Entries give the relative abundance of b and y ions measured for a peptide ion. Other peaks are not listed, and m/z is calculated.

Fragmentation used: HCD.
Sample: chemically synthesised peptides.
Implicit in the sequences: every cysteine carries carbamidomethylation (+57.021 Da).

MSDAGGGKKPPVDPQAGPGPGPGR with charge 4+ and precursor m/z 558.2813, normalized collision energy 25
mass:165.100 intensity:2 id:y3(2+)
mass:175.119 intensity:3 id:y1
mass:219.080 intensity:6 id:b2
mass:232.140 intensity:2 id:y2
mass:242.137 intensity:73 id:y5(2+)
mass:270.648 intensity:3 id:y6(2+)
mass:319.174 intensity:95 id:y7(2+)
mass:329.193 intensity:18 id:y3
mass:334.107 intensity:9 id:b3
mass:347.685 intensity:17 id:y8(2+)
mass:383.204 intensity:4 id:y9(2+)
mass:386.215 intensity:22 id:y4
mass:405.144 intensity:6 id:b4
mass:462.165 intensity:3 id:b5
mass:483.267 intensity:99 id:y5
mass:489.242 intensity:15 id:b15(3+)
mass:495.759 intensity:12 id:y11(2+)
mass:512.921 intensity:16 id:b16(3+)
mass:531.928 intensity:16 id:b17(3+)
mass:540.289 intensity:63 id:y6
mass:553.273 intensity:3 id:y12(2+)
mass:563.290 intensity:4 id:b12(2+)
mass:583.286 intensity:1 id:b19(3+)
mass:609.327 intensity:1 id:y20(3+)
mass:620.803 intensity:17 id:b13(2+)
mass:633.006 intensity:2 id:y21(3+)
mass:637.342 intensity:47 id:y7
mass:669.330 intensity:4 id:b14(2+)
mass:671.348 intensity:5 id:y22(3+)
mass:694.363 intensity:23 id:y8
mass:700.359 intensity:7 id:y23(3+)
mass:733.359 intensity:29 id:b15(2+)
mass:765.400 intensity:13 id:y9
mass:768.877 intensity:15 id:b16(2+)
mass:797.388 intensity:100 id:b17(2+)
mass:832.398 intensity:4 id:b9
mass:874.425 intensity:19 id:b19(2+)

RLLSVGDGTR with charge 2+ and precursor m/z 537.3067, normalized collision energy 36
mass:175.119 intensity:26 id:y1
mass:333.188 intensity:100 id:y3
mass:383.277 intensity:3 id:b3
mass:470.309 intensity:3 id:b4
mass:505.237 intensity:3 id:y5
mass:569.377 intensity:8 id:b5
mass:626.398 intensity:8 id:b6
mass:691.337 intensity:11 id:y7
mass:741.425 intensity:71 id:b7
mass:798.447 intensity:9 id:b8
mass:804.421 intensity:15 id:y8
mass:899.495 intensity:9 id:b9
mass:917.505 intensity:20 id:y9

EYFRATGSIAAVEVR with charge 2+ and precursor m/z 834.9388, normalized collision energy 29
mass:175.119 intensity:41 id:y1
mass:274.187 intensity:100 id:y2
mass:293.113 intensity:10 id:b2
mass:403.230 intensity:6 id:y3
mass:502.298 intensity:6 id:y4
mass:548.775 intensity:9 id:b10(2+)
mass:573.336 intensity:6 id:y5
mass:584.293 intensity:10 id:b11(2+)
mass:596.283 intensity:14 id:b4
mass:615.352 intensity:4 id:y12(2+)
mass:633.828 intensity:2 id:b12(2+)
mass:644.373 intensity:10 id:y6
mass:667.320 intensity:2 id:b5
mass:688.886 intensity:6 id:y13(2+)
mass:757.457 intensity:6 id:y7
mass:770.418 intensity:63 id:y14(2+)
mass:844.489 intensity:7 id:y8
mass:901.510 intensity:18 id:y9
mass:912.421 intensity:4 id:b8
mass:1002.558 intensity:24 id:y10
mass:1025.505 intensity:6 id:b9
mass:1073.595 intensity:35 id:y11
mass:1096.542 intensity:9 id:b10
mass:1167.579 intensity:17 id:b11
mass:1266.648 intensity:12 id:b12
mass:1395.690 intensity:52 id:b13
mass:1494.759 intensity:10 id:b14

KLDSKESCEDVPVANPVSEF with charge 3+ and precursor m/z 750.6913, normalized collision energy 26
mass:166.086 intensity:24 id:y1
mass:295.129 intensity:19 id:y2
mass:382.161 intensity:15 id:y3
mass:578.282 intensity:21 id:y5
mass:596.761 intensity:5 id:b10(2+)
mass:646.295 intensity:26 id:b11(2+)
mass:744.356 intensity:29 id:b13(2+)
mass:779.875 intensity:22 id:b14(2+)
mass:836.896 intensity:100 id:b15(2+)
mass:885.422 intensity:10 id:b16(2+)
mass:934.957 intensity:23 id:b17(2+)
mass:959.483 intensity:8 id:y9
mass:978.473 intensity:5 id:b18(2+)
mass:1042.994 intensity:8 id:b19(2+)
mass:1291.583 intensity:4 id:b11